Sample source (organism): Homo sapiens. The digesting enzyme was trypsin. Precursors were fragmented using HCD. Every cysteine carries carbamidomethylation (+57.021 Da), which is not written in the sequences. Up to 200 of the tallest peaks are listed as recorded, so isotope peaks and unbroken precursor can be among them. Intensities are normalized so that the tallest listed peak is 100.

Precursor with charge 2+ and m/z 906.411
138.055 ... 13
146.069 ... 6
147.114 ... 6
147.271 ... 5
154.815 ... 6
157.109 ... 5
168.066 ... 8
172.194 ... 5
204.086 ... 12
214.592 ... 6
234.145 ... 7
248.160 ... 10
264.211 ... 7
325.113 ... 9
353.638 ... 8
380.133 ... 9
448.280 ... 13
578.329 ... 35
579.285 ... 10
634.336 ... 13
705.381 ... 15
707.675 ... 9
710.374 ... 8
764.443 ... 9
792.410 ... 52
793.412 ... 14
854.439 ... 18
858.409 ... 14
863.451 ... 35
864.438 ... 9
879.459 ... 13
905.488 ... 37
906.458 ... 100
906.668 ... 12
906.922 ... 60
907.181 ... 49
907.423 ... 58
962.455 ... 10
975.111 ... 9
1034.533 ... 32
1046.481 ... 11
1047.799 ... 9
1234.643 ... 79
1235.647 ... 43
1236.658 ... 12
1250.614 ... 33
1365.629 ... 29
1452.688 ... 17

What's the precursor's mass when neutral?
1810.807 Da, from (m/z − 1.00728) × 2.

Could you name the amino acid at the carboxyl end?
Lysine (K).

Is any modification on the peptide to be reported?
No, none.

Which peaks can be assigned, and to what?
147.114 is y1 +K, 248.160 is y2 +T, 448.280 is y4 +SI, 634.336 is y6 +GE, 705.381 is y7 +A, 792.410 is y8 +S, 1034.533 is y10 +EL, 1250.614 is y12 +SE, 1365.629 is y13 +D, 1452.688 is y14 +S, 793.412 is y8 13C

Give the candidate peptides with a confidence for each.
GTNSSDSEELSAGESITK
Reliability: very high, 99%

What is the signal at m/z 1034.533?
Ion y10 is the peak at m/z 1034.533: the last 10 residues (ELSAGESITK), charge 1+.

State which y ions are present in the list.
y1, y2, y4, y6, y7, y8, y10, y12, y13 and y14.